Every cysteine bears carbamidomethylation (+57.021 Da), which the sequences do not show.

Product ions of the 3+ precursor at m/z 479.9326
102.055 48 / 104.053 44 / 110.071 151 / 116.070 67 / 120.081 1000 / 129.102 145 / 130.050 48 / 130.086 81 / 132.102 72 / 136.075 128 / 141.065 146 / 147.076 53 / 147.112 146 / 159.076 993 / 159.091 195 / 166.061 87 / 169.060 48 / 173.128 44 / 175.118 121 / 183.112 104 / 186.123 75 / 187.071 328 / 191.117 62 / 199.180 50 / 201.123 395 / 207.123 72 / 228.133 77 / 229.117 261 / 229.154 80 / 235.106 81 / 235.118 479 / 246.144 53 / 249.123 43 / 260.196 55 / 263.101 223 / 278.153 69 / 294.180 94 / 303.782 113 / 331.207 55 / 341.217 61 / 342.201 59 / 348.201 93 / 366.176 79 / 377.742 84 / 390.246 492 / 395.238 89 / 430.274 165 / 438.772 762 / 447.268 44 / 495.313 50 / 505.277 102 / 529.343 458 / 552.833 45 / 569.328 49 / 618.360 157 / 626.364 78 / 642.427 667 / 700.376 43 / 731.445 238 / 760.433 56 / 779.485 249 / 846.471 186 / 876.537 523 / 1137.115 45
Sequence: DAFDIPHLVVVGR
Match confidence: almost certain, 99%
Formula: C66H104N18O18
Calculated monoisotopic mass: 1436.7776 Da
Intensity explained: 70%
Bond coverage: 10 of 12
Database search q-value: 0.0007
Source protein: Dynamin-related protein DNM1-like (LOC116298052, A0A6P8I472)
Observed mass: 1436.776 Da
What each peak is: 110.07 (imm H) | 120.08 (imm F) | 159.08 (a2) | 169.06 (b2-H2O) | 175.12 (y1) | 187.07 (b2) | 201.12 (int. DI-CO) | 207.12 (int. PH-CO) | 229.12 (int. DI) | 235.11 (int. FD-CO) | 235.12 (int. PH) | 263.10 (int. FD) | 331.21 (y3) | 348.20 (int. IPH) | 390.25 (y7++) | 430.27 (y4) | 438.77 (y8++) | 447.27 (int. PHLV) | 495.31 (y9++) | 529.34 (y5) | 552.83 (y10++) | 626.36 (y11++) | 642.43 (y6) | 779.49 (y7) | 876.54 (y8)

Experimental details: Material from Actinia fragacea was analysed. Recorded for this sample: extract: SDT buffer protein extract, trypsin digest. Protease used: trypsin. These are HCD spectra acquired on Q Exactive HF.